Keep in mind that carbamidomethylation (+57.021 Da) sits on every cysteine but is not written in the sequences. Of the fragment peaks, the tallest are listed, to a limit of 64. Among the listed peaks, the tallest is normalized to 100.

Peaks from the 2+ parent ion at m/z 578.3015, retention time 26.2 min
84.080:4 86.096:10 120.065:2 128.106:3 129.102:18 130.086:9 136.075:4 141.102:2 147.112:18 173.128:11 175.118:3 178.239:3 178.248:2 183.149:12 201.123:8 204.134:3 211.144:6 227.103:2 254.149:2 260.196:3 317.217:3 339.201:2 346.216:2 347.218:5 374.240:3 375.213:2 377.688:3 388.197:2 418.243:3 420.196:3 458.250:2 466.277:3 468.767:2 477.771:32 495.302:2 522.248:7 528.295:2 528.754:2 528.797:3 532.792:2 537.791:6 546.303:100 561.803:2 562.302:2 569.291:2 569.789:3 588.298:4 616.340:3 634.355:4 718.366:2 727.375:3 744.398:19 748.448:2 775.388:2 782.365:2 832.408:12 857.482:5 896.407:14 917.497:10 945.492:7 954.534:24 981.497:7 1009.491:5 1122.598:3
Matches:
1) RAFM(ox)PYGGIK (99%)
Modifications: oxidation on M4
Calculated mass: 1154.5907 Da
Precursor error: -1.9 ppm
Share of listed intensity explained: 55%
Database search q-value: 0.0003
Observed mass: 1154.588 Da
Stretches of unproven order: R1-F3, P5-Y6
Fragment assignments: [(84.080, "Imm-K-17"), (86.096, "Imm-L/I"), (129.102, "y1-18"), (130.086, "y1-17"), (136.075, "Imm-Y"), (147.112, "y1"), (260.196, "y2"), (317.217, "y3"), (347.218, "a3"), (374.240, "y4"), (375.213, "b3"), (420.196, "b7^2"), (458.250, "b4-64"), (522.248, "b4"), (546.303, "parent-64^2"), (569.291, "parent-18^2"), (569.789, "parent-17^2"), (634.355, "y6"), (718.366, "b6-64"), (775.388, "b7-64"), (782.365, "b6"), (832.408, "b8-64"), (896.407, "b8"), (945.492, "b9-64"), (981.497, "a9"), (1009.491, "b9")]

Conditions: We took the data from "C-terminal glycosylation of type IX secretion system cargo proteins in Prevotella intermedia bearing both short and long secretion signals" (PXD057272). Sample source (organism): Prevotella intermedia ATCC 25611 = DSM 20706. Sample details: strain: ATCC 25611; medium: brain-heart infusion and tryptic soy broth with hemin, vitamin K and cysteine; time: 24 h growth. Enzymatic digestion was performed using trypsin. For these measurements the instrument was Orbitrap Fusion Lumos and fragmentation was done by HCD.